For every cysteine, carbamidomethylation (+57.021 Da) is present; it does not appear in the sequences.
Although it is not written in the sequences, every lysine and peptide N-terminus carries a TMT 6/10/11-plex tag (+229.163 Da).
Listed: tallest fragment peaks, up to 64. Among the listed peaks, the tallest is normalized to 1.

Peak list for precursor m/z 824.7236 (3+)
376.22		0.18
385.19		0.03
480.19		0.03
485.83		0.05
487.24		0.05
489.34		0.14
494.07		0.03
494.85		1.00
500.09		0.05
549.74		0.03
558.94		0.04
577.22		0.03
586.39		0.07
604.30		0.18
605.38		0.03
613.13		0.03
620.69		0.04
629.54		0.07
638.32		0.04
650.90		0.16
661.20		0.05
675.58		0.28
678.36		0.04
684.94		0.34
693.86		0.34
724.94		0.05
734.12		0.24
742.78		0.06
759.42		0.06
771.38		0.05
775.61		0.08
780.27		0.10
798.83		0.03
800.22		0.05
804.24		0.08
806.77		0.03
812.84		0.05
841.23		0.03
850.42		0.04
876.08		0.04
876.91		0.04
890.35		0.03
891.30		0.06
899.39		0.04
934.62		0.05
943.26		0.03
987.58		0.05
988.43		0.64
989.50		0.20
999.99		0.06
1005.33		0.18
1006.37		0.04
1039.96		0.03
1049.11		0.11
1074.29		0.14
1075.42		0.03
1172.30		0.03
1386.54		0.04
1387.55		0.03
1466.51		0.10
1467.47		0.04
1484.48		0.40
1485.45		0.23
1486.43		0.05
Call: AADSSQSES(ph)PSQPSEADIK
ID confidence: 0.95
Formula: C93[13C]8H165N24[15N]2O43P | Error: +0.8 ppm | Matched intensity: 74% | Cleavages seen: 12 of 18 | Taxon: Mus musculus | Measured neutral mass: 2471.149 Da | Peptide ends: one end was not made by the enzyme
Assignments: 494.85 [y7++], 988.43 [y7+], 1484.48 [b12+], 693.86 [b12-H3PO4++], 675.58 [y4+], 734.12 [y11++ or b12-H2O++], 1485.45 [b12+ isotope], 989.50 [y7+ isotope], 604.30 [y3+], 376.22 [y1+], 1005.33 [b8+], 650.90 [y10++], 489.34 [y2+], 1074.29 [b9-H3PO4+], 1049.11 [b18++], 1466.51 [b12-H2O+], 804.24 [y5+], 999.99 [b18-H3PO4++], 891.30 [y6+], 487.24 [b3+], 661.20 [b5+], 1386.54 [b12-H3PO4+], 1006.37 [b8+ isotope], 899.39 [b15++], 850.42 [b15-H3PO4++], 605.38 [y3+ isotope], 798.83 [y12++], 1387.55 [b12-H3PO4+ isotope], 943.26 [b17-H3PO4++], 1075.42 [b9-H3PO4+ isotope], 1172.30 [b9+]

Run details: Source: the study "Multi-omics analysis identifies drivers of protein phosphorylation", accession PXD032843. The biological material was derived from Mus musculus. Sample conditions: strain: Collaborative Cross strains (mixed in multiplex); material: liver; treatment: fasted 6 hours; extract: Fe-NTA phosphopeptide enrichment; multiplexed samples: male and female mice of 58 Collaborative Cross strains plus pooled reference. The protease used was trypsin. Precursor fragmentation: CID. MS2 resolution: low (0.5 m/z tolerance).